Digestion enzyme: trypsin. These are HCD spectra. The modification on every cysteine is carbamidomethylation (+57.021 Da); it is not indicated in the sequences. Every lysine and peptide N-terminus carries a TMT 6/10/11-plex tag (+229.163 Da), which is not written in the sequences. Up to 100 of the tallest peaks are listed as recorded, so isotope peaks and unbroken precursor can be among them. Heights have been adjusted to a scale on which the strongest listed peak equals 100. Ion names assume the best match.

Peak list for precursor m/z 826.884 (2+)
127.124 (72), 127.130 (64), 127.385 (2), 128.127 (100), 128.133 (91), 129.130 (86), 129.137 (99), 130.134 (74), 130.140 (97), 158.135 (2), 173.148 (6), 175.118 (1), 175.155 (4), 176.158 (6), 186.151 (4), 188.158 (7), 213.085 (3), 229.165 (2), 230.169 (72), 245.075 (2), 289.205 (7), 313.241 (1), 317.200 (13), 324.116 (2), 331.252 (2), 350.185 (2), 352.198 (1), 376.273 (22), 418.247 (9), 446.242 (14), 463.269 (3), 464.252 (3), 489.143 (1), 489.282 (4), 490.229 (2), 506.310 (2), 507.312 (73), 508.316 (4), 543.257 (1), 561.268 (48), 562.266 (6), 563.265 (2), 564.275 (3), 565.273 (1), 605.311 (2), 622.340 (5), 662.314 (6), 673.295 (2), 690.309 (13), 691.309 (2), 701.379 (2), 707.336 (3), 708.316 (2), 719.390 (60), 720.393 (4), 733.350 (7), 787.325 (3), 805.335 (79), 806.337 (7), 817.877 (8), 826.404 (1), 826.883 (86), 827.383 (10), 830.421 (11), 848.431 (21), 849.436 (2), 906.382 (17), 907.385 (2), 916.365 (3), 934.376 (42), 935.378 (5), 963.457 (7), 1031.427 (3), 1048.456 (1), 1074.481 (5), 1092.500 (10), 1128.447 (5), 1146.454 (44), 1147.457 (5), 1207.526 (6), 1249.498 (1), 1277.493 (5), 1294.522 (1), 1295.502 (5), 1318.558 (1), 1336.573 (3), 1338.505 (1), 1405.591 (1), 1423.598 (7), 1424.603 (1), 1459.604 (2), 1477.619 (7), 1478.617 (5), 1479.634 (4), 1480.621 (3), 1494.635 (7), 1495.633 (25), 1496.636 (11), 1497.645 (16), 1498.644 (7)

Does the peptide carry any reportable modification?
No reportable modification.

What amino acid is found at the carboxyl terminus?
K, lysine.

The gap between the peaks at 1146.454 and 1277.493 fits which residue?
Gap: 131.039 | Match: methionine (M) | Residue mass: 131.040

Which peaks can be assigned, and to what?
m/z 376.273: y1
m/z 507.312: y2
m/z 622.340: y3
m/z 719.390: y4
m/z 848.431: y5
m/z 963.457: y6
m/z 1092.500: y7
m/z 1207.526: y8
m/z 1336.573: y9
m/z 317.200: b1
m/z 446.242: b2
m/z 561.268: b3
m/z 690.309: b4
m/z 805.335: b5
m/z 934.376: b6
m/z 1031.427: b7
m/z 1146.454: b8
m/z 1277.493: b9
m/z 605.311: y3-NH3
m/z 701.379: y4-H2O
m/z 830.421: y5-H2O
m/z 1074.481: y7-H2O
m/z 1318.558: y9-H2O
m/z 543.257: b3-H2O
m/z 787.325: b5-H2O
m/z 916.365: b6-H2O
m/z 1128.447: b8-H2O
m/z 289.205: a1
m/z 418.247: a2
m/z 662.314: a4
m/z 906.382: a6
m/z 1249.498: a9
m/z 817.877: precursor-H2O++
m/z 826.883: precursor++
m/z 213.085: int PD
m/z 245.075: int ED
m/z 489.143: int EDED
m/z 230.169: tag ion
m/z 127.124: tag reporter
m/z 127.130: tag reporter
m/z 128.127: tag reporter
m/z 128.133: tag reporter
m/z 129.130: tag reporter
m/z 129.137: tag reporter
m/z 130.134: tag reporter
m/z 130.140: tag reporter
m/z 508.316: y2 iso1
m/z 562.266: b3 iso1
m/z 563.265: b3 iso2
m/z 691.309: b4 iso1
m/z 720.393: y4 iso1
m/z 806.337: b5 iso1
m/z 827.383: precursor++ iso1
m/z 849.436: y5 iso1
m/z 907.385: a6 iso1
m/z 935.378: b6 iso1
m/z 1147.457: b8 iso1

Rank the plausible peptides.
SEDEDEPDMK
Conf.: near certain

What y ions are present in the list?
y1, y2, y3, y4, y5, y6, y7, y8 and y9.